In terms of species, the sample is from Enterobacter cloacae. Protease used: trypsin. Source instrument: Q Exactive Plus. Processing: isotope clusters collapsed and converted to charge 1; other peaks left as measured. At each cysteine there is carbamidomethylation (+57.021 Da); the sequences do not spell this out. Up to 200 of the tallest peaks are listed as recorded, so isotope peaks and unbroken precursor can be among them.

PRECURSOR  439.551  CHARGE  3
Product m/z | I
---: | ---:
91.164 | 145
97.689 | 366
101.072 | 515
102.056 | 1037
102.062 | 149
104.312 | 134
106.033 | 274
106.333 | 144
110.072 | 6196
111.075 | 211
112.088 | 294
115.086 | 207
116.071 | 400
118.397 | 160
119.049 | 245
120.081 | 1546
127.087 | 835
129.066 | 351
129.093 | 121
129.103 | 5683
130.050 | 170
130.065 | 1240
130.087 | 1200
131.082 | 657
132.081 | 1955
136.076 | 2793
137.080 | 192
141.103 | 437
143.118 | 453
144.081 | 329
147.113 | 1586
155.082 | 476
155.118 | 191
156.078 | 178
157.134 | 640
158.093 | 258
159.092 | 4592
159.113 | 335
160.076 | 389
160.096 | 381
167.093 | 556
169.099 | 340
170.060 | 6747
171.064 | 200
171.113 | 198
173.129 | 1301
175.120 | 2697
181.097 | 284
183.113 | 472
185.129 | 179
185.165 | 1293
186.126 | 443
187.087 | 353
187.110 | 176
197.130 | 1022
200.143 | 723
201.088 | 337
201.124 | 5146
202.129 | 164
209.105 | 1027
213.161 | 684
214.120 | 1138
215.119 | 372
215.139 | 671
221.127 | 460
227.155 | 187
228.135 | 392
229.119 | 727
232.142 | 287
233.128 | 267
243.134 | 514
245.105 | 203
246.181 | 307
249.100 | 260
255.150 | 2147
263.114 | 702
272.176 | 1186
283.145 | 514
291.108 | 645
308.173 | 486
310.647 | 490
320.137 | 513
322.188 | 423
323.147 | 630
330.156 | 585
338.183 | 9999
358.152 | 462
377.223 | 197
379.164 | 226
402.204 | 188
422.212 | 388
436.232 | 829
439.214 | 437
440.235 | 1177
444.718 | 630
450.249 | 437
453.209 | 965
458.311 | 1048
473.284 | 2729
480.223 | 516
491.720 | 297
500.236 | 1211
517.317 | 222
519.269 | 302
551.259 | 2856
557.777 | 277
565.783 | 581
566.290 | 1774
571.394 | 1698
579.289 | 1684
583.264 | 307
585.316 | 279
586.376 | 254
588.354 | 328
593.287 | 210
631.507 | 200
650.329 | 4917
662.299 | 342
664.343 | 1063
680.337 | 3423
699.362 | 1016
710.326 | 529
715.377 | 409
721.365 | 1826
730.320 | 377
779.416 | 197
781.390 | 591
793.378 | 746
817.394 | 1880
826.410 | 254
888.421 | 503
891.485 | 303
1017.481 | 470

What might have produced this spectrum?
1. WLEAHNIDYR	99%

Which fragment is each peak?
175.120: y1
338.183: y2
453.209: y3
566.290: y4
680.337: y5
817.394: y6
888.421: y7
444.718: y7²⁺
1017.481: y8
565.783: y9²⁺
158.093: y1-NH3
500.236: y8-H2O²⁺
272.176: a2
323.147: internal AHN
436.232: internal AHNI
480.223: internal HNID
102.056: imm. E
110.072: imm. H
112.088: imm. R-NH3
136.076: imm. Y
159.092: imm. W
111.075: imm. H iso1
137.080: imm. Y iso1
160.096: imm. W iso1

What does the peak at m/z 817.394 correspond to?
The annotation at m/z 817.394 is y6, which stands for the last 6 residues (HNIDYR), charge 1+.